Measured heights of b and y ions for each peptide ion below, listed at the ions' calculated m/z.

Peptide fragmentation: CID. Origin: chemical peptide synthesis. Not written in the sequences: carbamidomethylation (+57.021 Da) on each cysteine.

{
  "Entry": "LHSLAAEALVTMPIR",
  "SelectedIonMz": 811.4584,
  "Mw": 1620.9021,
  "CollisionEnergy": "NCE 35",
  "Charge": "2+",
  "data": {"251.150": [17, "b2"], "338.182": [10, "b3"], "385.256": [43, "y3"], "415.252": [1, "y7 2+"], "451.266": [4, "b4"], "516.296": [66, "y4"], "522.303": [24, "b5"], "593.341": [23, "b6"], "617.344": [87, "y5"], "716.412": [66, "y6"], "722.383": [31, "b7"], "754.916": [24, "y14 2+"], "793.420": [91, "b8"], "829.496": [44, "y7"], "900.534": [51, "y8"], "906.504": [66, "b9"], "1005.573": [86, "b10"], "1029.576": [54, "y9"], "1100.613": [80, "y10"], "1106.620": [61, "b11"], "1171.650": [54, "y11"], "1237.661": [37, "b12"], "1284.734": [41, "y12"], "1371.766": [100, "y13"], "1447.798": [6, "b14"]}
}

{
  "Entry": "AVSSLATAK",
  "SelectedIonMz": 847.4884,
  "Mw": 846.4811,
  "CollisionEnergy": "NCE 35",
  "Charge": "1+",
  "data": {"258.145": [4, "b3"], "319.198": [59, "y3"], "345.177": [4, "b4"], "390.235": [71, "y4"], "458.261": [27, "b5"], "503.319": [35, "y5"], "529.298": [41, "b6"], "590.351": [42, "y6"], "630.346": [41, "b7"], "677.383": [100, "y7"], "701.383": [57, "b8"], "776.451": [4, "y8"]}
}

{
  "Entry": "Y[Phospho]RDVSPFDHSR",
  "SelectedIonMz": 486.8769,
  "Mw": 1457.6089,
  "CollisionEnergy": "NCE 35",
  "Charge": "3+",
  "data": {"175.119": [2, "y1"], "200.573": [6, "b2 2+"], "258.086": [5, "b3 2+"], "262.151": [9, "y2"], "331.156": [19, "y5 2+"], "351.136": [14, "b5 2+"], "379.683": [100, "y6 2+"], "399.210": [36, "y3"], "400.138": [12, "b2"], "423.199": [15, "y7 2+"], "473.197": [26, "b7 2+"], "514.237": [37, "y4"], "515.165": [26, "b3"], "530.710": [1, "b8 2+"], "599.240": [5, "b9 2+"], "608.297": [1, "y10 2+"], "614.233": [17, "b4"], "642.756": [3, "b10 2+"], "661.305": [21, "y5"], "701.265": [34, "b5"], "758.358": [25, "y6"], "798.318": [1, "b6"], "845.390": [2, "y7"], "945.387": [3, "b7"], "1060.414": [5, "b8"]}
}

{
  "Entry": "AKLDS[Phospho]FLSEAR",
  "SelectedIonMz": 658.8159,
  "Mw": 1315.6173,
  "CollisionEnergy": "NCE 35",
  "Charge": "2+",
  "data": {"200.139": [21, "b2"], "246.156": [84, "y2"], "288.161": [18, "y5 2+"], "298.128": [3, "b5 2+"], "313.223": [20, "b3"], "371.662": [17, "b6 2+"], "375.199": [24, "y3"], "428.250": [60, "b4"], "445.194": [6, "y7 2+"], "462.231": [100, "y4"], "471.720": [38, "b8 2+"], "502.708": [17, "y8 2+"], "536.242": [5, "b9 2+"], "559.250": [16, "y9 2+"], "571.760": [8, "b10 2+"], "575.315": [70, "y5"], "595.249": [10, "b5"], "623.297": [31, "y10 2+"], "722.383": [76, "y6"], "742.317": [7, "b6"], "855.401": [31, "b7"], "889.382": [70, "y7"], "942.433": [10, "b8"], "1004.408": [28, "y8"], "1071.476": [31, "b9"], "1117.493": [68, "y9"], "1142.513": [7, "b10"]}
}

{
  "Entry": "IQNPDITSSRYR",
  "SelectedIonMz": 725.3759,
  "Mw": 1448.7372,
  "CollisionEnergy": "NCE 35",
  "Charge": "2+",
  "data": {"242.150": [17, "b2"], "338.182": [15, "y2"], "356.193": [23, "b3"], "385.201": [2, "y6 2+"], "441.743": [100, "y7 2+"], "453.246": [2, "b4"], "494.283": [5, "y3"], "499.257": [3, "y8 2+"], "547.783": [48, "y9 2+"], "556.788": [3, "b10 2+"], "568.273": [21, "b5"], "581.315": [6, "y4"], "604.805": [35, "y10 2+"], "638.320": [4, "b11 2+"], "668.347": [13, "y5"], "668.834": [10, "y11 2+"], "681.357": [9, "b6"], "769.395": [17, "y6"], "869.436": [2, "b8"], "882.479": [83, "y7"], "997.506": [6, "y8"], "1094.559": [10, "y9"], "1112.569": [6, "b10"], "1208.602": [12, "y10"], "1275.633": [13, "b11"]}
}

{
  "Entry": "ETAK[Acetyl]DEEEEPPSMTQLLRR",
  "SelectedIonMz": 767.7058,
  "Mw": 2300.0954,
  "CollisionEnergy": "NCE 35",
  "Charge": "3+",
  "data": {"393.751": [1, "y6 2+"], "459.271": [1, "y7 2+"], "472.240": [1, "b4"], "502.787": [2, "y8 2+"], "551.313": [6, "y9 2+"], "587.267": [1, "b5"], "599.840": [33, "y10 2+"], "600.749": [30, "b10 2+"], "664.361": [17, "y11 2+"], "685.447": [2, "y5"], "716.310": [1, "b6"], "728.882": [26, "y12 2+"], "758.311": [4, "b13 2+"], "793.404": [29, "y13 2+"], "808.835": [2, "b14 2+"], "845.352": [1, "b7"], "857.925": [30, "y14 2+"], "915.439": [100, "y15 2+"], "1000.491": [11, "y16 2+"], "1036.010": [10, "y17 2+"], "1086.534": [1, "y18 2+"], "1103.438": [2, "b9"]}
}

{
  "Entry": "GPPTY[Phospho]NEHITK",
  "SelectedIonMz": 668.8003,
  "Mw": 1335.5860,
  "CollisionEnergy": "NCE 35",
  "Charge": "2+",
  "data": {"248.160": [14, "y2"], "252.134": [3, "b3"], "314.177": [1, "y5 2+"], "353.182": [3, "b4"], "361.245": [13, "y3"], "488.682": [5, "b8 2+"], "492.713": [2, "y7 2+"], "498.303": [17, "y4"], "543.237": [3, "y8 2+"], "545.224": [7, "b9 2+"], "591.763": [64, "y9 2+"], "595.748": [10, "b10 2+"], "596.212": [14, "b5"], "627.346": [32, "y5"], "640.290": [29, "y10 2+"], "710.255": [5, "b6"], "741.389": [13, "y6"], "839.297": [5, "b7"], "976.356": [11, "b8"], "984.419": [16, "y7"], "1085.466": [20, "y8"], "1089.440": [26, "b9"], "1182.519": [100, "y9"], "1190.488": [12, "b10"]}
}

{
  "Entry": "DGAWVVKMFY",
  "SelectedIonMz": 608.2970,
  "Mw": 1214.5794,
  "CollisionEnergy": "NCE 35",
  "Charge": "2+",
  "data": {"182.081": [22, "y1"], "244.093": [13, "b3"], "329.150": [26, "y2"], "378.706": [2, "b7 2+"], "393.715": [4, "y6 2+"], "430.172": [48, "b4"], "444.226": [4, "b8 2+"], "460.190": [17, "y3"], "486.754": [18, "y7 2+"], "517.760": [63, "b9 2+"], "522.273": [9, "y8 2+"], "529.241": [74, "b5"], "550.784": [6, "y9 2+"], "588.285": [45, "y4"], "628.309": [35, "b6"], "687.353": [93, "y5"], "756.404": [11, "b7"], "786.422": [82, "y6"], "887.444": [48, "b8"], "972.501": [30, "y7"], "1034.513": [100, "b9"], "1043.538": [1, "y8"]}
}

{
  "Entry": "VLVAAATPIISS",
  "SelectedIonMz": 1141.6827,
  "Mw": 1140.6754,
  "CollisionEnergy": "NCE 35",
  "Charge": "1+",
  "data": {"383.265": [2, "b4"], "454.302": [4, "b5"], "516.303": [31, "y5"], "525.340": [8, "b6"], "617.350": [16, "y6"], "626.387": [46, "b7"], "688.388": [6, "y7"], "723.440": [3, "b8"], "759.425": [6, "y8"], "830.462": [6, "y9"], "836.524": [33, "b9"], "929.530": [4, "y10"], "949.608": [100, "b10"], "1036.640": [67, "b11"]}
}